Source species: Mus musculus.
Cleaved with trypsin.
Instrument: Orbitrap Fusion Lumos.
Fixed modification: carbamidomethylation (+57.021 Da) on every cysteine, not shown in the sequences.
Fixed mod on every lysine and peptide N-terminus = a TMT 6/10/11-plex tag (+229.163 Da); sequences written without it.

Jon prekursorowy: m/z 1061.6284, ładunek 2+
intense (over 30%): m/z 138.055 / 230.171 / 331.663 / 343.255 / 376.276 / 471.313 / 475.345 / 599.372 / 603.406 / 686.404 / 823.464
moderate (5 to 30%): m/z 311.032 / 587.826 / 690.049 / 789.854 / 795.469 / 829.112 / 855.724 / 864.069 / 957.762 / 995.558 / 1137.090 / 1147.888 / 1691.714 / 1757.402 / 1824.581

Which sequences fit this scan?
LQQSHPLSASQIQVK
Estimated confidence: near certain, 99%
Runners-up: nothing close

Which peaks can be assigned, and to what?
376.276 y1
475.345 y2
603.406 y3
343.255 b1
471.313 b2
599.372 b3
686.404 b4
823.464 b5
587.826 b9-NH3++
795.469 a5
230.171 whole tag

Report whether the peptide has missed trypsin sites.
None were missed.